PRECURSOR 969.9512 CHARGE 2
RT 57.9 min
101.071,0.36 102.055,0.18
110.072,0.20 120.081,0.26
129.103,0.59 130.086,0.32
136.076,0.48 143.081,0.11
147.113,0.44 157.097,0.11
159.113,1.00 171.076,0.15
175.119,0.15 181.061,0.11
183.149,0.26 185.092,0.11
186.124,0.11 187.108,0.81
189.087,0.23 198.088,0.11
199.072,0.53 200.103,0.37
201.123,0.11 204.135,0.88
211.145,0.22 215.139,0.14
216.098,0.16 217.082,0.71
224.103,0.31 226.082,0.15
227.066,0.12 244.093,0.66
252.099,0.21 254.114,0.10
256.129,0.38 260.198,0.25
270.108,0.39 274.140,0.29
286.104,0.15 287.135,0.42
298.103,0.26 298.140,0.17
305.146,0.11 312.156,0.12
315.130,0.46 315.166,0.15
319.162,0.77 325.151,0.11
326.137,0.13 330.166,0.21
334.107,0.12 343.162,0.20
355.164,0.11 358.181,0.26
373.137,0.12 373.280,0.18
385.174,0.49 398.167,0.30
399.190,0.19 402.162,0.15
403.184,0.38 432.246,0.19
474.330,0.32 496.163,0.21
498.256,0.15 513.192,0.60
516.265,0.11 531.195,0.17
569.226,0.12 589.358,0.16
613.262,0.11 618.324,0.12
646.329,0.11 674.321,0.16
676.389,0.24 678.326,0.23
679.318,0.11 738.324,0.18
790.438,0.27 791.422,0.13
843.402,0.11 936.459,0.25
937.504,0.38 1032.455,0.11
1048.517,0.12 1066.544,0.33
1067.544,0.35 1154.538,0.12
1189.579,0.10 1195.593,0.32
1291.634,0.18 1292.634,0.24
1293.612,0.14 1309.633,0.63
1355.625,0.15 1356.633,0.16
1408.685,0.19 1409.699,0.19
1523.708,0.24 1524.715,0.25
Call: ESAQDVNEEFNSDTLLK
Confidence: confident
Formula: C81H127N21O34
Monoisotopic mass: 1937.8854 Da
Precursor error: +1.2 ppm
Explained intensity: 44%
Residues the ladder does not order: E1-S2, A3-Q4
Matched peaks:
217.082  b2
1309.633  y11
513.192  b5-H2O
129.103  y1-H2O
199.072  b2-H2O
315.130  AQD internal
147.113  y1
287.135  SAQ internal
270.108  b3-H2O
937.504  y8
101.071  immonium Q
1067.544  y9 isotope
1066.544  y9
130.086  y1-NH3
474.330  y4
1195.593  y10
398.167  b4-H2O
790.438  y7
120.081  immonium F
260.198  y2
1524.715  y13 isotope
676.389  y6
1292.634  y11-H2O isotope
1523.708  y13
189.087  a2
330.166  DTL internal
343.162  QDV internal
1409.699  y12 isotope
1408.685  y12
102.055  a1
1291.634  y11-H2O
373.280  y3
589.358  y5
402.162  SAQD internal
373.137  NEE internal
312.156  DTL-H2O internal

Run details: Organism: Drosophila melanogaster. The protease here was trypsin. Mass spectrometer Q Exactive, fragmentation HCD.